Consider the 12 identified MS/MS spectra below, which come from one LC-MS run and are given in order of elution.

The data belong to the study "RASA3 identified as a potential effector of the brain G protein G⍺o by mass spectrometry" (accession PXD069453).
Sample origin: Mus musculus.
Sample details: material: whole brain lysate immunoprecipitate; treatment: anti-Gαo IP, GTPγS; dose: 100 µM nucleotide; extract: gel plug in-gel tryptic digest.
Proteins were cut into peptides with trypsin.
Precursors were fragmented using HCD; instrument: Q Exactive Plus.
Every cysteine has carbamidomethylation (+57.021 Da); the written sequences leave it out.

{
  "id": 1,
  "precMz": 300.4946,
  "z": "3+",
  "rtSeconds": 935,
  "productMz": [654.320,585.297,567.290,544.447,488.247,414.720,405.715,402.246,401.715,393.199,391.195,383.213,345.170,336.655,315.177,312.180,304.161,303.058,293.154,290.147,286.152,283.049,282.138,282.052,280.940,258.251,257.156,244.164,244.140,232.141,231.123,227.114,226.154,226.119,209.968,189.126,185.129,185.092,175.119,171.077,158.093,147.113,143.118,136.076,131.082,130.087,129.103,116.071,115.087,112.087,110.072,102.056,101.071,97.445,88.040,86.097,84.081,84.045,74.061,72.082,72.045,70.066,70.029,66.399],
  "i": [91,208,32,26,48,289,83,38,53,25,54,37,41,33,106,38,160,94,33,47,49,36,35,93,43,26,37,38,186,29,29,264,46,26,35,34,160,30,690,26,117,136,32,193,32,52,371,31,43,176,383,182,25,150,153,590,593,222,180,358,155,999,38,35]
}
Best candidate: ASRPPTDR
Match probability: 0.99
Modifications: none
Share of listed intensity explained: 37%
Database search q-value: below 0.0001
Fragment annotation: P immonium at 70.066 | T immonium at 74.061 | D immonium at 88.040 | R-NH3 immonium at 112.087 | a2 at 131.082 | b3^2+ at 158.093 | y1 at 175.119 | y2 at 290.147 | y5^2+ at 293.154 | b3 at 315.177 | y3 at 391.195 | y7-H2O^2+ at 405.715 | y7^2+ at 414.720 | y4 at 488.247 | y5-H2O at 567.290 | y5 at 585.297

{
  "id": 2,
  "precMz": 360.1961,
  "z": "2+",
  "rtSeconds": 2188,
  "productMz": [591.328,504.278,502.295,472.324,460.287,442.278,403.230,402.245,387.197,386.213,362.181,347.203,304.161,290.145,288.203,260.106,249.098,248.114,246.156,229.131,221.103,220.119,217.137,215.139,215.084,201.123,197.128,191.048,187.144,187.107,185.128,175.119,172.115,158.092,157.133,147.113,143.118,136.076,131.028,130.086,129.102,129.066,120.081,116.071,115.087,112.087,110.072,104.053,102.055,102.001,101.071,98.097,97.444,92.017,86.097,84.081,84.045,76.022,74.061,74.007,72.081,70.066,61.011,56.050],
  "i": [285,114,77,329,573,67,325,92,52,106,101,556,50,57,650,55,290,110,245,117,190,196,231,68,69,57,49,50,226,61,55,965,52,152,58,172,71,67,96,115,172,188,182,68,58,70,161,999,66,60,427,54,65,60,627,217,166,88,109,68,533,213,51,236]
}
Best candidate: GAMLTAR
Match probability: 0.99
Modifications: none
Share of listed intensity explained: 47%
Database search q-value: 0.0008
Fragment annotation: T immonium at 74.061 | L/I immonium at 86.097 | a2 at 101.071 | M immonium at 104.053 | R-NH3 immonium at 112.087 | b2 at 129.066 | y1-NH3 at 158.092 | y1 at 175.119 | int LT-CO at 187.144 | int LT-H2O at 197.128 | int LT at 215.139 | y2-NH3 at 229.131 | y2 at 246.156 | b3 at 260.106 | y3 at 347.203 | y4-H2O at 442.278 | y4 at 460.287 | y5 at 591.328

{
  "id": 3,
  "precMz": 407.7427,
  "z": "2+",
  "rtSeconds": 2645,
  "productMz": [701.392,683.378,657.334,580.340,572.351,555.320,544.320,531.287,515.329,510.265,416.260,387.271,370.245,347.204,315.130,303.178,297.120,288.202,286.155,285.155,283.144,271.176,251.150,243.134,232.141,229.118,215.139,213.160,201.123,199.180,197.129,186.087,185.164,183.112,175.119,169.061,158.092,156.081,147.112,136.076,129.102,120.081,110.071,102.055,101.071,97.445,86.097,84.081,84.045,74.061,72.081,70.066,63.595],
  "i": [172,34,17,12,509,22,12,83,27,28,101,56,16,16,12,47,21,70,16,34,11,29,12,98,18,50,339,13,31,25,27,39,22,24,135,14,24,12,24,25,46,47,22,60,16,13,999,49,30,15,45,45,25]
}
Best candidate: LEGQVLR
Match probability: 0.98
Modifications: none
Share of listed intensity explained: 77%
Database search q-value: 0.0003
Fragment annotation: V immonium at 72.081 | E-H2O immonium at 84.045 | L/I immonium at 86.097 | Q immonium at 101.071 | E immonium at 102.055 | y1-NH3 at 158.092 | y1 at 175.119 | int VL-CO at 185.164 | int GQ at 186.087 | int VL at 213.160 | a2 at 215.139 | b2 at 243.134 | y2-NH3 at 271.176 | int GQV at 285.155 | y2 at 288.202 | int EGQ-H2O at 297.120 | int EGQ at 315.130 | y3-NH3 at 370.245 | y3 at 387.271 | y4 at 515.329 | y5-NH3 at 555.320 | y5 at 572.351 | y6-H2O at 683.378 | y6 at 701.392

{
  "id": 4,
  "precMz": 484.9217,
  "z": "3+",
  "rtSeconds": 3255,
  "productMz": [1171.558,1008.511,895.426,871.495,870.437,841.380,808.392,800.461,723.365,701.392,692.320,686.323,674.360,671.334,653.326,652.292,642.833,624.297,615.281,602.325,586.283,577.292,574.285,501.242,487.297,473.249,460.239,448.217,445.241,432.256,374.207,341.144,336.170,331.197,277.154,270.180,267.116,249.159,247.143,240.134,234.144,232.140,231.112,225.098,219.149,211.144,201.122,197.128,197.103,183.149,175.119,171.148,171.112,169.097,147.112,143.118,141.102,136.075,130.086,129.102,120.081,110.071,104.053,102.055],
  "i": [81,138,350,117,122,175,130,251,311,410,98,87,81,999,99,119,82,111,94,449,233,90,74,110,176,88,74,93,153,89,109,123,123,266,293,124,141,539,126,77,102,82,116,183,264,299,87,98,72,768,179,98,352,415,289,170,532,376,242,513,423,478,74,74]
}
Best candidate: APIYISHPENPSK
Match probability: 0.99
Modifications: none
Share of listed intensity explained: 45%
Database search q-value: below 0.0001
Fragment annotation: E immonium at 102.055 | H immonium at 110.071 | y1-H2O at 129.102 | y1-NH3 at 130.086 | Y immonium at 136.075 | a2 at 141.102 | y1 at 147.112 | b2 at 169.097 | y2 at 234.144 | y3 at 331.197 | y6^2+ at 336.170 | int PEN at 341.144 | int PIY at 374.207 | b4 at 445.241 | y8^2+ at 448.217 | int YISH at 501.242 | y5 at 574.285 | y10^2+ at 586.283 | y11^2+ at 642.833 | y6-H2O at 653.326 | y6 at 671.334 | y7 at 808.392 | y8 at 895.426 | b9 at 1008.511

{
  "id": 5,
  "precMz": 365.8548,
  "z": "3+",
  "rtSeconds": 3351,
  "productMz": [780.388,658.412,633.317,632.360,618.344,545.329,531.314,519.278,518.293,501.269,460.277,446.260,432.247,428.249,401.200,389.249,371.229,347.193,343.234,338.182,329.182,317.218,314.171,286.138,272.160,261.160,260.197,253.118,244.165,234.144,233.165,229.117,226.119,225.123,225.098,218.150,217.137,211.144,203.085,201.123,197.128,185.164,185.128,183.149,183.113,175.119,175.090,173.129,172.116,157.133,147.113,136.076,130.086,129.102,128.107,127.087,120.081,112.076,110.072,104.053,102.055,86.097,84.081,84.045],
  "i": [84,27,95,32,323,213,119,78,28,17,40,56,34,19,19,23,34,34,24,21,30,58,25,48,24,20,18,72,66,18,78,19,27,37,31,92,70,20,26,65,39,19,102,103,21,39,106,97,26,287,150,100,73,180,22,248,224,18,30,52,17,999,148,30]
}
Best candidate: AMLFDENKK
Match probability: 0.99
Modifications: none
Share of listed intensity explained: 43%
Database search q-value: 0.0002
Fragment annotation: E-H2O immonium at 84.045 | K-NH3 immonium at 84.081 | L/I immonium at 86.097 | E immonium at 102.055 | M immonium at 104.053 | F immonium at 120.081 | y1-H2O at 129.102 | y1-NH3 at 130.086 | y1 at 147.113 | a2 at 175.090 | b2 at 203.085 | y3 at 389.249 | y4-NH3 at 501.269 | y4 at 518.293 | y5 at 633.317 | y6 at 780.388

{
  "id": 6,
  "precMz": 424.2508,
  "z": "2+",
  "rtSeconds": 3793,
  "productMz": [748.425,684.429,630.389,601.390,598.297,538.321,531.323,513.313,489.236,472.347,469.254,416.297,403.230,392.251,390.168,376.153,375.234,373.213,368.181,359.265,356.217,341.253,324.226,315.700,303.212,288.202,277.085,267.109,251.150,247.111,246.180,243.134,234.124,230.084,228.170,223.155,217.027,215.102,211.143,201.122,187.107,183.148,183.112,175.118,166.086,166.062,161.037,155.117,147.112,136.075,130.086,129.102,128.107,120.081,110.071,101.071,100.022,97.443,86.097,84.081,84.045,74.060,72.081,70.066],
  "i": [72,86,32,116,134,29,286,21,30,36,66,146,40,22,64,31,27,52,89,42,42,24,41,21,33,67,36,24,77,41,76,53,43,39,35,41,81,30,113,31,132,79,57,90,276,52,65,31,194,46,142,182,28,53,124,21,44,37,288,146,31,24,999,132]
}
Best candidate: VM[+15.9949]ELLVK
Match probability: 0.99
Modifications: oxidation on M2
Share of listed intensity explained: 49%
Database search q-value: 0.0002
Fragment annotation: V immonium at 72.081 | E-H2O immonium at 84.045 | K-NH3 immonium at 84.081 | L/I immonium at 86.097 | y1-H2O at 129.102 | y1-NH3 at 130.086 | y1 at 147.112 | b2-CH4SO at 183.112 | y2-H2O at 228.170 | y2 at 246.180 | b2 at 247.111 | y3-H2O at 341.253 | int ELL at 356.217 | y3 at 359.265 | b3 at 376.153 | int M[+15.9949]EL at 390.168 | p-CH4SO^2+ at 392.251 | y4 at 472.347 | b4 at 489.236 | b5-CH4SO at 538.321 | y5 at 601.390 | y6-CH4SO at 684.429 | y6 at 748.425

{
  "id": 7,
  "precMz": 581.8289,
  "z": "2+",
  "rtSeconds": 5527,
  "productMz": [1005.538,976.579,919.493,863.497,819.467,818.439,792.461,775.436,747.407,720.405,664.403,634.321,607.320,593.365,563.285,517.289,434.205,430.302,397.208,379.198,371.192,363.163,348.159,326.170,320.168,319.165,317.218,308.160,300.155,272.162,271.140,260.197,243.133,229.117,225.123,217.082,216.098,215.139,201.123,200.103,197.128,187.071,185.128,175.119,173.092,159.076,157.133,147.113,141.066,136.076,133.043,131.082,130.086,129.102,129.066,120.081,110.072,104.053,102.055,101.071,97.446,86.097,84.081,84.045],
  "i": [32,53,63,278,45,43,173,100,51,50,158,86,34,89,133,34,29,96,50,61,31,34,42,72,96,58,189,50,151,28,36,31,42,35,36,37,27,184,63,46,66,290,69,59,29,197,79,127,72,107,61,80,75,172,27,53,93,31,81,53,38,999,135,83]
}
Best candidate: GEIAQAYIGLK
Match probability: 0.99
Modifications: none
Share of listed intensity explained: 71%
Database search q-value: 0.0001
Fragment annotation: E-H2O immonium at 84.045 | K-NH3 immonium at 84.081 | L/I immonium at 86.097 | Q immonium at 101.071 | E immonium at 102.055 | y1-H2O at 129.102 | y1-NH3 at 130.086 | Y immonium at 136.076 | y1 at 147.113 | int IA-CO at 157.133 | a2 at 159.076 | int IA at 185.128 | b2 at 187.071 | int AQ at 200.103 | int EI-CO at 215.139 | int EI-H2O at 225.123 | int EI at 243.133 | y2 at 260.197 | int AQA at 271.140 | a3 at 272.162 | b3 at 300.155 | y3 at 317.218 | int QAY at 363.163 | b4 at 371.192 | y4 at 430.302 | int AQAY at 434.205 | y5 at 593.365 | y6 at 664.403 | y7-NH3 at 775.436 | y7 at 792.461 | y8 at 863.497 | y9 at 976.579

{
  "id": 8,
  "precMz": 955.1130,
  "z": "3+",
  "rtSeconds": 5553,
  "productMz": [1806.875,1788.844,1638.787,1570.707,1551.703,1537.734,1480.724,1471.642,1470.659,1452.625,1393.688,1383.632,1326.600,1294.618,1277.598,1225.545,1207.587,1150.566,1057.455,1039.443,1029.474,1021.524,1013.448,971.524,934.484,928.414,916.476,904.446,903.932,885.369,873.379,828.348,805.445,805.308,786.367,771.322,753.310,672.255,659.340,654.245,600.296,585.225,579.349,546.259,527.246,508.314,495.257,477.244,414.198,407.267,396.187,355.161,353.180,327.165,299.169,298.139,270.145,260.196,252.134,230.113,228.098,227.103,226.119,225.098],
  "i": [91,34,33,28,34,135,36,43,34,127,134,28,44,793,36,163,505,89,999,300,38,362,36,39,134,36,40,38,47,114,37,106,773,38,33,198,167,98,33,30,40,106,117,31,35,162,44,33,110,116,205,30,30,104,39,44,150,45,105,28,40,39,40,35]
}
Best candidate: HSSTGDSVGGATPATGSVSGESEPEATFLK
Match probability: 0.99
Modifications: none
Share of listed intensity explained: 88%
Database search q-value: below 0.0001
Fragment annotation: b2 at 225.098 | int EP at 227.103 | int GAT at 230.113 | int ATP-H2O at 252.134 | y2 at 260.196 | int ATP at 270.145 | int PEA at 298.139 | int GATP at 327.165 | y3 at 407.267 | int PATGS at 414.198 | y4 at 508.314 | int PEATF at 546.259 | y5 at 579.349 | b6 at 585.225 | b7-H2O at 654.245 | int PEATFL at 659.340 | b7 at 672.255 | b8-H2O at 753.310 | b8 at 771.322 | y7 at 805.445 | b9 at 828.348 | b10 at 885.369 | y18^2+ at 903.932 | y8-H2O at 916.476 | y8 at 934.484 | y9 at 1021.524 | b12-H2O at 1039.443 | b12 at 1057.455 | y10 at 1150.566 | y11 at 1207.587 | b14 at 1225.545 | y12-NH3 at 1277.598 | y12 at 1294.618 | b15 at 1326.600 | b16 at 1383.632 | y13 at 1393.688 | b17-H2O at 1452.625 | b17 at 1470.659 | y14 at 1480.724 | y15 at 1537.734 | b18-H2O at 1551.703 | y16 at 1638.787 | y18-H2O at 1788.844 | y18 at 1806.875

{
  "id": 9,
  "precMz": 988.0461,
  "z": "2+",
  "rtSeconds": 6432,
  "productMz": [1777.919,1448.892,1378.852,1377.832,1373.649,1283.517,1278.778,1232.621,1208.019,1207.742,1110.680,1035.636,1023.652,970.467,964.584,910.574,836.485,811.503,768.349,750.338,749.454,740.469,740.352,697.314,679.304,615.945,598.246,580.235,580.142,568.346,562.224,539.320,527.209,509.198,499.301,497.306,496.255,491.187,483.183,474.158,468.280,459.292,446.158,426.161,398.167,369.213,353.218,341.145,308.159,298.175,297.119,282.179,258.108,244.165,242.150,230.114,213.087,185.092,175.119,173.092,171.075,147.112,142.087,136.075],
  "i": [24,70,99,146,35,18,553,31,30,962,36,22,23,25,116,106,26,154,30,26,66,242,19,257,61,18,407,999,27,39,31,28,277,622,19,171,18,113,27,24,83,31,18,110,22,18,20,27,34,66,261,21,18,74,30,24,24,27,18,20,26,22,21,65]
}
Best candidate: [-17.0265]-QGQETAVAPSLVAPALSKPK
Match probability: 0.99
Modifications: cyclisation to pyroglutamate on the N-terminus
Share of listed intensity explained: 83%
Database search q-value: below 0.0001
Fragment annotation: y1 at 147.112 | int TA at 173.092 | int PS at 185.092 | int QE-CO at 230.114 | int AVA at 242.150 | y2 at 244.165 | int QE at 258.108 | int PAL at 282.179 | b3 at 297.119 | int PSL at 298.175 | int APAL at 353.218 | int APSL at 369.213 | a4 at 398.167 | b4 at 426.161 | y4 at 459.292 | int PSLVA at 468.280 | int PALSK at 497.306 | b5-H2O at 509.198 | b5 at 527.209 | b6-H2O at 580.235 | b6 at 598.246 | b7-H2O at 679.304 | b7 at 697.314 | a8 at 740.352 | y7 at 740.469 | b8-H2O at 750.338 | b8 at 768.349 | y8 at 811.503 | y9 at 910.574 | y10 at 1023.652 | y11 at 1110.680 | y12 at 1207.742 | y13 at 1278.778 | y15 at 1448.892

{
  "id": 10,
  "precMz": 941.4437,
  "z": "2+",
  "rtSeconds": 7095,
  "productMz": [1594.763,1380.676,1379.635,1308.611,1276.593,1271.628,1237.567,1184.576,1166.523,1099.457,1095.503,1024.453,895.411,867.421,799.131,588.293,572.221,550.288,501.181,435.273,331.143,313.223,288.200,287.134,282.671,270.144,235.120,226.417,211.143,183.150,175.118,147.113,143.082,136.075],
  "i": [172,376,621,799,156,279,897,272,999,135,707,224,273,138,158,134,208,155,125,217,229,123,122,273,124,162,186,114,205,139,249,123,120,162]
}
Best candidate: TSVSQAAAAAESEEDFLR
Match probability: 0.99
Modifications: none
Share of listed intensity explained: 64%
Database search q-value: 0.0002
Fragment annotation: int AA at 143.082 | y1 at 175.118 | b3-H2O at 270.144 | int SQA at 287.134 | y2 at 288.200 | y3 at 435.273 | y4 at 550.288 | y7 at 895.411 | y8 at 1024.453 | y9 at 1095.503 | y10 at 1166.523 | y11 at 1237.567 | y12 at 1308.611 | y13 at 1379.635 | y15 at 1594.763

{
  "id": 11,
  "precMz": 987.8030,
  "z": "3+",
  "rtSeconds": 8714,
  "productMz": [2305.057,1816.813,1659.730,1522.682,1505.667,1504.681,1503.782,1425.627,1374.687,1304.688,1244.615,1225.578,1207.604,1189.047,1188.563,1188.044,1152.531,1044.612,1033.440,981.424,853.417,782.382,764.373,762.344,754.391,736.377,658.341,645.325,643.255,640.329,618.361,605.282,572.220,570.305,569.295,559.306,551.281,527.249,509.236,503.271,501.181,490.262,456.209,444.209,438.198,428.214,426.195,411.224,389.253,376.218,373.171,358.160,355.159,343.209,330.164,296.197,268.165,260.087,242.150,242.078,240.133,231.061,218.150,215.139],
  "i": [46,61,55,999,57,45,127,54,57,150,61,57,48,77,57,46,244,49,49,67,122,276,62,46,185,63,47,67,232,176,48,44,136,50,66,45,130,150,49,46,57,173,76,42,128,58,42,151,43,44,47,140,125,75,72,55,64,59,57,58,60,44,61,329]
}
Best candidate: TLDGSLAPVVDFSHPPEFSSCLDNSAAK
Match probability: 0.90
Modifications: only the fixed ones
Share of listed intensity explained: 47%
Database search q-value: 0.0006
Fragment annotation: b2 at 215.139 | y2 at 218.150 | int DGS-H2O at 242.078 | int DGS at 260.087 | int APV at 268.165 | int PVV at 296.197 | b3 at 330.164 | int LDGS at 373.171 | y4 at 376.218 | int PVVD at 411.224 | b5-H2O at 456.209 | y5 at 490.262 | b6-H2O at 569.295 | y6 at 605.282 | b7-H2O at 640.329 | int PVVDFS at 645.325 | b7 at 658.341 | y21^2+ at 1152.531 | y22^2+ at 1188.044 | y13 at 1425.627 | y14-H2O at 1504.681 | y14-NH3 at 1505.667 | y14 at 1522.682 | y15 at 1659.730

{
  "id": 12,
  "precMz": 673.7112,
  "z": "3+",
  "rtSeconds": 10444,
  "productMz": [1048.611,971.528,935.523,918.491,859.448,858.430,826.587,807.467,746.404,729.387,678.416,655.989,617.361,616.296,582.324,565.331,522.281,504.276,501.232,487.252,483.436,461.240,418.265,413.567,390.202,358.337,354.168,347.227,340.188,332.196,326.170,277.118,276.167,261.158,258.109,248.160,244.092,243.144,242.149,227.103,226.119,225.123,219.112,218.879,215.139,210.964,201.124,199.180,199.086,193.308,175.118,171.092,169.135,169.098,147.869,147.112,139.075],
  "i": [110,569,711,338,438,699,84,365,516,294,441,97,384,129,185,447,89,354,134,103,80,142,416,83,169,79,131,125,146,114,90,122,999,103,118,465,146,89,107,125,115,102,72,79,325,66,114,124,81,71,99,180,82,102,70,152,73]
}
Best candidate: NKPEIFELIQEIFAVTK
Match probability: 0.99
Modifications: none
Share of listed intensity explained: 58%
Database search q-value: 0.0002
Fragment annotation: y1 at 147.112 | y4-NH3^2+ at 201.124 | int FA at 219.112 | b2-NH3 at 226.119 | int PE at 227.103 | int IQ at 242.149 | b2 at 243.144 | y2 at 248.160 | int QE at 258.109 | int IF at 261.158 | int FE at 277.118 | int IFA at 332.196 | int PEI at 340.188 | y3 at 347.227 | int EIF at 390.202 | y4 at 418.265 | int EIFA at 461.240 | int PEIF at 487.252 | y5 at 565.331 | b5 at 582.324 | int PEIFE at 616.296 | y6 at 678.416 | b6 at 729.387 | y7 at 807.467 | b7 at 858.430 | y8-NH3 at 918.491 | y8 at 935.523 | b8 at 971.528 | y9 at 1048.611